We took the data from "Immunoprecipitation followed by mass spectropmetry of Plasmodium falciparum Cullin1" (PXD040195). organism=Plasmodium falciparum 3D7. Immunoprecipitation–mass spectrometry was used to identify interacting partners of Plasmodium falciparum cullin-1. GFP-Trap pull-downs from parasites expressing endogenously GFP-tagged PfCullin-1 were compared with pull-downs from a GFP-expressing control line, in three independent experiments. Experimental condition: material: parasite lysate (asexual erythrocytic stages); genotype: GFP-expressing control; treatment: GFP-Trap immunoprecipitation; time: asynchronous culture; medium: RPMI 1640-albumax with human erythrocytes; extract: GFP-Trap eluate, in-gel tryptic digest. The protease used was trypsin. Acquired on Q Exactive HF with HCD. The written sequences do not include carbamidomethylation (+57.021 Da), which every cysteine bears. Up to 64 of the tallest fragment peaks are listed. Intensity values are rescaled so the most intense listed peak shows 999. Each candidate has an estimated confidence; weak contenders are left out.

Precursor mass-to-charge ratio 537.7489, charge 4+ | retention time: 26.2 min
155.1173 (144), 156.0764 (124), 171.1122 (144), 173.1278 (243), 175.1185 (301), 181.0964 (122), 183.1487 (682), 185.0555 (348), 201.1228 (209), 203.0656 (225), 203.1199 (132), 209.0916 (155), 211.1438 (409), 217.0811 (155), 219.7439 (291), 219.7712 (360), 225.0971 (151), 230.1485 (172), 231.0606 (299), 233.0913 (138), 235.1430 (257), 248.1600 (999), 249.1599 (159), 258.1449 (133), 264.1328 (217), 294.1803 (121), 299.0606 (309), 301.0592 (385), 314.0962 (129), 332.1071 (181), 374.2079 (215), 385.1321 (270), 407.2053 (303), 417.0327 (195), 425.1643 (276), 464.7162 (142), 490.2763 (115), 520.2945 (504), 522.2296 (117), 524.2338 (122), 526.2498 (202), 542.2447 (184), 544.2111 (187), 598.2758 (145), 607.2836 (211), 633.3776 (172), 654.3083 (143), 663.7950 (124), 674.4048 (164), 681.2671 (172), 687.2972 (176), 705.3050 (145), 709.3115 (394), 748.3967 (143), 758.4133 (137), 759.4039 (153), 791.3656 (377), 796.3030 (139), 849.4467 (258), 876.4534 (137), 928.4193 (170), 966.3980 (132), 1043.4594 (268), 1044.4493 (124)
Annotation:
  248.1600 y2+ +TK
  526.2498 y4+ +YD
  654.3083 y5+ +Q
  791.3656 y6+ +H
  928.4193 y7+ +H
  464.7162 y7++
  1043.4594 y8+ +N(+0.98)
  522.2296 y8++
  607.2836 y10++ +GI
  231.0606 b2+ +DD
  332.1071 b3+ +T
  542.2447 b5+ +PI
  705.3050 b6+ +Y
  230.1485 y2-H2O+
  598.2758 y10-H2O++
  663.7950 y11-H2O++
  314.0962 b3-H2O+
  524.2338 b5-H2O+
  687.2972 b6-H2O+
  203.0656 a2+
  374.2079 internal PIY
  544.2111 internal HQYD
Proposed sequence: DDTPIYVMGIN(+0.98)HHQYDTK (prob. 0.99)
Modified residues: deamidation on N11 | Cleavages seen: 11 of 17 | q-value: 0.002 | Taxon: Plasmodium falciparum | Precursor neutral mass: 2146.966 Da | Order not fixed by the main ion series: P4-I5, V7-M8, G9-I10, Y15-D16, T17-K18